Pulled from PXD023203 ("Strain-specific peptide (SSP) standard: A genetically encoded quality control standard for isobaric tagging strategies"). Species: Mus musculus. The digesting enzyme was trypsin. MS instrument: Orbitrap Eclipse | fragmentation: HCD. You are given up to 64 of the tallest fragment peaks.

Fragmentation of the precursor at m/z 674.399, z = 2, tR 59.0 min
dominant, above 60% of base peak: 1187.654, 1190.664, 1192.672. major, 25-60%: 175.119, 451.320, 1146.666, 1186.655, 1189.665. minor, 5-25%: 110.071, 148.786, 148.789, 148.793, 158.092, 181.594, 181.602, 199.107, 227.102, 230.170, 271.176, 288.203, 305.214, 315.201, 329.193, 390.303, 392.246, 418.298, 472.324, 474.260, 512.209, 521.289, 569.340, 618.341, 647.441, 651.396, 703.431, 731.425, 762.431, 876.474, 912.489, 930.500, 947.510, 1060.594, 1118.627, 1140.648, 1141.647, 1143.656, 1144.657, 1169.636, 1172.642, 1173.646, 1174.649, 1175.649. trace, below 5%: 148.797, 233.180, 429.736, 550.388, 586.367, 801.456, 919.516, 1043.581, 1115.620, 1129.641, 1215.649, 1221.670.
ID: (tmtpro)-IT(fo)QSNAILR
Probability correct: 0.85
Competing matches: (tmtpro)-ITQS(fo)NAILR, 0.05
Positional isomers that this scan does not fully resolve.
PTMs: a TMTpro tag on the N-terminus and formylation on T2; Elemental formula: C52[13C]7H103N15[15N]2O18; Calculated monoisotopic mass: 1346.7843 Da; Intensity explained: 22%; Backbone bonds with an ion: 7 of 8; Precursor neutral mass: 1346.783 Da; Stretches of unproven order: Q3-S4
Identified fragments (best match): y1-NH3 at 158.092; y1 at 175.119; y2-NH3 at 271.176; y2 at 288.203; tag ion at 305.214; a1 at 390.303; b1 at 418.298; y4 at 472.324; y5-NH3 at 569.340; y5 at 586.367; b4 at 762.431; y7 at 801.456; b5 at 876.474; y8-H2O at 912.489; a6 at 919.516; y8 at 930.500; b6 at 947.510; b7 at 1060.594